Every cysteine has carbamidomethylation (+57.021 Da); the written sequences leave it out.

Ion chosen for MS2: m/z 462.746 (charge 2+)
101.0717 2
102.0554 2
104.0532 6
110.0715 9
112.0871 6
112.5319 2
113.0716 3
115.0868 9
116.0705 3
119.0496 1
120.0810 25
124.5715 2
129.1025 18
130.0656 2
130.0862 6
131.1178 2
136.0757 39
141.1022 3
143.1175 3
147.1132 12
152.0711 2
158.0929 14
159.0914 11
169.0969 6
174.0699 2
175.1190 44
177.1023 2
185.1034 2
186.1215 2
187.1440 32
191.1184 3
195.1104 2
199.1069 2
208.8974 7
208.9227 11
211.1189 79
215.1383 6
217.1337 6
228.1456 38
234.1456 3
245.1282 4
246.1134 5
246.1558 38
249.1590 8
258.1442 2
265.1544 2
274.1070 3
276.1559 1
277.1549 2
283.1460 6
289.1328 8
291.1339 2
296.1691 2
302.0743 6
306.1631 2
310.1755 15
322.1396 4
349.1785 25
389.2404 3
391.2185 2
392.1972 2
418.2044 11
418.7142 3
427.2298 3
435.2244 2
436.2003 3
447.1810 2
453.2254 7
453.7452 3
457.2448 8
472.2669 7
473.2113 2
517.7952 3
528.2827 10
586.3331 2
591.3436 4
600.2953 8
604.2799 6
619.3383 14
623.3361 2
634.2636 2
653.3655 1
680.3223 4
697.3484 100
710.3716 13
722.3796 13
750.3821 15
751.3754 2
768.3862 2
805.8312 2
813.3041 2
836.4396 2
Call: ARPFFMR
Certainty: very strong, 99%
Also possible: none in contention
Elemental formula: C43H65N13O8S | Intensity explained: 55% | Backbone bonds with an ion: 6 of 6 | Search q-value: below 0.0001 | Order not fixed by the main ion series: none
What each peak is: 104.0532: M immonium | 112.0871: R-NH3 immonium | 120.0810: F immonium | 158.0929: y1-NH3 | 175.1190: y1 | 211.1189: b2-NH3 | 217.1337: internal PF-CO | 228.1456: b2 | 245.1282: internal PF | 289.1328: y2-NH3 | 306.1631: y2 | 310.1755: b5^2+ | 349.1785: y5^2+ | 392.1972: internal PFF | 418.7142: y6-NH3^2+ | 427.2298: y6^2+ | 436.2003: y3-NH3 | 453.2254: y3 | 453.7452: prec-H2O^2+ | 472.2669: b4 | 591.3436: a5 | 600.2953: y4 | 619.3383: b5 | 680.3223: y5-NH3 | 697.3484: y5 | 722.3796: a6 | 750.3821: b6

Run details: Sample source (organism): Arabidopsis thaliana. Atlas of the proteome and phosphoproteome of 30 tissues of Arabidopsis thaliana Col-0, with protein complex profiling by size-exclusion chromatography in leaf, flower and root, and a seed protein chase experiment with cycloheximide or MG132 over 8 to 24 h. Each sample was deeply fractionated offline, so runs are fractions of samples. Sample conditions: strain: Columbia-0; genotype: wild type. The sample was digested using trypsin. Fragmentation: HCD; instrument: Q Exactive HF.